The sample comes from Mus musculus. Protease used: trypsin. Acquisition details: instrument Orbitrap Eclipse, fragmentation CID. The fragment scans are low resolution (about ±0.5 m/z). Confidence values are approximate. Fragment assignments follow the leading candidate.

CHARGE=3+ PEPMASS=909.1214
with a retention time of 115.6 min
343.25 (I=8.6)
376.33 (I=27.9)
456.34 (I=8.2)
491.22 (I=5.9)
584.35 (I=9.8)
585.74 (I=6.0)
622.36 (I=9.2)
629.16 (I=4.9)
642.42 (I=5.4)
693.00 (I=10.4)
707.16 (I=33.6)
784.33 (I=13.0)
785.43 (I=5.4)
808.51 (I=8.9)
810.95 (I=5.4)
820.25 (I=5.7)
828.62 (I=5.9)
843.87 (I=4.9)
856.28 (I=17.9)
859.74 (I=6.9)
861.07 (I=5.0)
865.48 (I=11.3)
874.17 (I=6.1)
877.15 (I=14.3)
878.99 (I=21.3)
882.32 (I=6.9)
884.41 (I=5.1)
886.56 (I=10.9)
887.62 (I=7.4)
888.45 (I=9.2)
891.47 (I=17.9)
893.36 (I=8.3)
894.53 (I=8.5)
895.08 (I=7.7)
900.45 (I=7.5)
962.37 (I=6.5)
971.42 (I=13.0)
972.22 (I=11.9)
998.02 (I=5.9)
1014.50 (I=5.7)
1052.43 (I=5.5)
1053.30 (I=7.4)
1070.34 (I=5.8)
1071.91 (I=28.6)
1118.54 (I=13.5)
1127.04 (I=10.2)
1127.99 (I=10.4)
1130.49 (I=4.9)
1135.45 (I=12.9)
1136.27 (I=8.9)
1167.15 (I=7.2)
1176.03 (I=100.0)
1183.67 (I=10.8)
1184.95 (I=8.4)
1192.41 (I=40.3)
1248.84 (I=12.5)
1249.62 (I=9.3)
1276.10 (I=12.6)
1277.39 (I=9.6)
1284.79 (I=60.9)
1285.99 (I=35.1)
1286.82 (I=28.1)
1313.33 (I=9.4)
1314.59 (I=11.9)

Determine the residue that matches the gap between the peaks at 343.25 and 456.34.
The observed gap, 113.09, agrees with the residue mass of leucine or isoleucine (L/I), 113.08.

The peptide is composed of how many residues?
18 residues long.

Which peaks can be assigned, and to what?
376.33 y1 +K(tmt); 491.22 y2 +D; 622.36 y3 +M; 1070.34 y6 +C(cam)C(cam)Q; 1313.33 y8 +GW; 856.28 y11++ +RLE; 971.42 y13++ +TE; 1071.91 y15++ +AE; 1135.45 y16++ +Q; 1192.41 y17++ +L; 343.25 b1 +(tmt)-L; 456.34 b2 +L; 584.35 b3 +Q; 784.33 b5 +AE; 1014.50 b7 +TE; 585.74 b8++ +R; 707.16 b10++ +LE; 828.62 b12++ +GW; 1176.03 b17++; 893.36 y5-NH3; 785.43 b5 M+1

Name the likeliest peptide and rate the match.
(tmt)-LLQAETERLEGWC(cam)C(cam)QMDK(tmt), 0.99

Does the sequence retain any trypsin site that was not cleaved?
1 (after R8).

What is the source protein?
Disks large-associated protein 4 (Dlgap4, B1AZP2), residues 810 to 827.

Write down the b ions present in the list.
b1, b2, b3, b5, b7, b8, b10, b12 and b17.

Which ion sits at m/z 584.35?
The peak at m/z 584.35 is the ion b3, which here means the first 3 residues (LLQ), charge 1+.